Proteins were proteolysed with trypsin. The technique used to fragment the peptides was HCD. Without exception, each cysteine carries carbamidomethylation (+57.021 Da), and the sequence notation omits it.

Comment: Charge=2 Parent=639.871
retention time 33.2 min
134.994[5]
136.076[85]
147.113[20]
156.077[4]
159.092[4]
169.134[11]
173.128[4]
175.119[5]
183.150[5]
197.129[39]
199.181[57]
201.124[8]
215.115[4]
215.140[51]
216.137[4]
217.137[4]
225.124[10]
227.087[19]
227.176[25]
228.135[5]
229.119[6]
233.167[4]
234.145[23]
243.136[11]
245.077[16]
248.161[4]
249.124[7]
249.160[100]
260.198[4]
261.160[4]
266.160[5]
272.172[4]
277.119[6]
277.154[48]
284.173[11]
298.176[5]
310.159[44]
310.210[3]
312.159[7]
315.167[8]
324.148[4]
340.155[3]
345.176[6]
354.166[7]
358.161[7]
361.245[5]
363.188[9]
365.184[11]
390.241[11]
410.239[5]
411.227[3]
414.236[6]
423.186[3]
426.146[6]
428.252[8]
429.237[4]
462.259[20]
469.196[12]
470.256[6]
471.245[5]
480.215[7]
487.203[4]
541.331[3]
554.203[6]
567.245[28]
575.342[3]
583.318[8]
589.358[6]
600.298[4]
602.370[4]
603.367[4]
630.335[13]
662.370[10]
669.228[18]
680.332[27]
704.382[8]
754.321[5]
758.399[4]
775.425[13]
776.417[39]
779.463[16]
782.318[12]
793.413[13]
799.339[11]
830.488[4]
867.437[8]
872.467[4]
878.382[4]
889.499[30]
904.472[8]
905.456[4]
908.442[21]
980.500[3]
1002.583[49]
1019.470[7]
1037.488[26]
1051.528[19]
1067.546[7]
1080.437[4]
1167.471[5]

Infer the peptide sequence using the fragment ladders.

Precursor m/z 639.871, charge 2+, neutral mass 1277.727 Da.

y series, C-terminal end first, starting from the mass of water plus a proton (19.018):
y1 147.113: +128.095 = K
y2 234.145: +87.032 = S
y3 363.188: +129.043 = E
y4 462.259: +99.071 = V
y5 575.342: +113.083 = L/I
y6 662.370: +87.028 = S
y7 776.417: +114.047 = N
y8 889.499: +113.082 = L/I
y9 1002.583: +113.084 = L/I
The last y ion falls 276.15 short of MH+, which corresponds to a gap (could be L/I + Y, in either order)

b ladder, read from the N-terminal end, beginning with a proton (1.007):
b2 277.154: +276.147 = a gap (could be L/I + Y, in either order)
b3 390.241: +113.087 = L/I

These steps get as far as [276.147 Da]LLNSLVESK, leaving the gaps open. Any L could be I.

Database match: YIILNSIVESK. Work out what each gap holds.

276.147: YI, 276.147 by calculation
Whole peptide: calculated 1277.723 Da, measured 1277.727.

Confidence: firm, 99%
Annotated peaks: [(136.076, "imm Y"), (147.113, "y(1)"), (216.137, "y(2)-H2O"), (234.145, "y(2)"), (249.160, "a(2)"), (277.154, "b(2)"), (315.167, "LNS internal"), (345.176, "y(3)-H2O"), (363.188, "y(3)"), (390.241, "b(3)"), (414.236, "NSIV internal"), (428.252, "ILNS internal"), (429.237, "SIVE internal"), (462.259, "y(4)"), (575.342, "y(5)"), (662.370, "y(6)"), (758.399, "y(7)-H2O"), (776.417, "y(7)"), (872.467, "y(8)-NH3"), (889.499, "y(8)"), (1002.583, "y(9)")]
Probably co-isolated: EIEDLLSDMSK, 2+, precursor 640.31. Ions: b(2) 243.136, y(3) 365.184, y(4) 480.215, b(4) 487.203, y(5) 567.245, y(6) 680.332, y(7) 793.413, y(8) 908.442, y(9) 1037.488